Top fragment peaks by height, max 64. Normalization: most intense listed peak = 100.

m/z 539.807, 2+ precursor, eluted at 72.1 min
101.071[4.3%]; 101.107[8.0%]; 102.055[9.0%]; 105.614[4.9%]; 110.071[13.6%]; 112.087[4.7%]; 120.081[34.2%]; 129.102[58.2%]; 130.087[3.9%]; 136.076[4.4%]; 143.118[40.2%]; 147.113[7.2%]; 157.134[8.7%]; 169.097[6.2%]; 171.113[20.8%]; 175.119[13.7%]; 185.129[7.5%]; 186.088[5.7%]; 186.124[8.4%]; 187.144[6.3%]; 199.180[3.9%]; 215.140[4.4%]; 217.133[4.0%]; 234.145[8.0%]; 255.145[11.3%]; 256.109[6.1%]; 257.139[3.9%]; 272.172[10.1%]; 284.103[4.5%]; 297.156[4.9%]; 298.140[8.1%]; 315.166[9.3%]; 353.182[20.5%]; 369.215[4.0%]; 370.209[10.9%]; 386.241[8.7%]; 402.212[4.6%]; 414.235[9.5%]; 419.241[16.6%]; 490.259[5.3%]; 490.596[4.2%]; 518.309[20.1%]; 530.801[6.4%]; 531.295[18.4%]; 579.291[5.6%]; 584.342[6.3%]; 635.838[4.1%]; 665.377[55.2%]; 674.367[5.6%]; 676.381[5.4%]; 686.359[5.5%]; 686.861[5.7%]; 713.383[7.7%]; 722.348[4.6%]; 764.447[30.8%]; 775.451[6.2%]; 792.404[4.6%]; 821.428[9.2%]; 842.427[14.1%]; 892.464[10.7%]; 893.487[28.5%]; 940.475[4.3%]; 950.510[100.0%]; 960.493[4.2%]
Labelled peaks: 950.51: y8 | 665.38: y5 | 120.08: imm. F | 764.45: y6 | 893.49: y7 | 518.31: y4 | 531.30: p-NH3²⁺ | 419.24: y3 | 175.12: y1 | 255.15: y2-NH3 | 272.17: y2 | 414.24: b4 | 315.17: b3 | 102.06: imm. E | 386.24: a4 | 186.12: b2 | 298.14: b3-NH3 | 101.11: a1 | 530.80: p-H2O²⁺ | 169.10: b2-NH3 | 297.16: b3-H2O | 112.09: imm. R-NH3 | 402.21: y3-NH3
Putative IDs:
  KGEVFVFPR (confidence 0.99)
Modifications: none; Formula: C52H79N13O12; Monoisotopic mass: 1077.5971 Da; Bonds covered: 8 of 8; Stretches of unproven order: none

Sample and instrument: Experimental condition: organism: Phelipanche ramosa; material: seeds. The sample was digested using trypsin. The fragmentation method was HCD, and the measurements were made on Orbitrap Exploris 240.